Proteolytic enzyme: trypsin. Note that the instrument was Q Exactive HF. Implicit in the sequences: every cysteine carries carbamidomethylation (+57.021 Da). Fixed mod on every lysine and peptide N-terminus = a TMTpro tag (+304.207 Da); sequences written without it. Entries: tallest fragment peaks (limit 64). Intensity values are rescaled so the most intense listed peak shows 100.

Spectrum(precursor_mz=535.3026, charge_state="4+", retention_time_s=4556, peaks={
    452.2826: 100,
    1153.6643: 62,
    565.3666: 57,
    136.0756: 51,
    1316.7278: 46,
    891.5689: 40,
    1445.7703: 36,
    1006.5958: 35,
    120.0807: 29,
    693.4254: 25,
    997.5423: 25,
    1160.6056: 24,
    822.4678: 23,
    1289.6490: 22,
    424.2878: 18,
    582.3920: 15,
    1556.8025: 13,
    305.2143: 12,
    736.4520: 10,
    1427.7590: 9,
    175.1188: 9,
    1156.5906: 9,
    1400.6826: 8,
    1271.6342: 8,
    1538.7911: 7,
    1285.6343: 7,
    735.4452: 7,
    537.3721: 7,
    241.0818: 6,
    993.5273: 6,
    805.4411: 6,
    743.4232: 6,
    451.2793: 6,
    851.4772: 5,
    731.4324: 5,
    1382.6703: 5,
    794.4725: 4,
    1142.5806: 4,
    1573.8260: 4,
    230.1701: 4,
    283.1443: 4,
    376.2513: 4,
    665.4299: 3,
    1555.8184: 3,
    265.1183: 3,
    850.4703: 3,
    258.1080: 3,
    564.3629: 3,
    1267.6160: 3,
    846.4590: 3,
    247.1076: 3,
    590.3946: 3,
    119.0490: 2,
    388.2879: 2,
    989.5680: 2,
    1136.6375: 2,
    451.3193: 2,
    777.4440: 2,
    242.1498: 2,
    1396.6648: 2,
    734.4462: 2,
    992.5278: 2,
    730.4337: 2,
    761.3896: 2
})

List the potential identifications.
1) FLQEYFDGNLKR, 0.99

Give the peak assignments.
120.0807 -> F immonium, 136.0756 -> Y immonium, 175.1188 -> y1, 242.1498 -> LQ internal, 258.1080 -> QE internal, 305.2143 -> intact tag, 424.2878 -> a1, 452.2826 -> b1, 537.3721 -> a2, 565.3666 -> b2, 590.3946 -> y2-NH3, 665.4299 -> a3, 693.4254 -> b3, 794.4725 -> a4, 805.4411 -> b4-NH3, 822.4678 -> b4, 891.5689 -> y5, 989.5680 -> y6-NH3, 1006.5958 -> y6, 1136.6375 -> y7-NH3, 1153.6643 -> y7, 1316.7278 -> y8, 1400.6826 -> b9-H2O, 1427.7590 -> y9-H2O, 1445.7703 -> y9, 1555.8184 -> y10-H2O, 1556.8025 -> y10-NH3, 1573.8260 -> y10

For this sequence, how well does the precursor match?
A theoretical m/z of 535.3027 puts the error at -0.2 ppm.

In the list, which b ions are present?
b1, b2, b3 and b4.

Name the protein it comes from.
Protein disulfide-isomerase A3 (Pdia3, P11598), residues 352 to 363.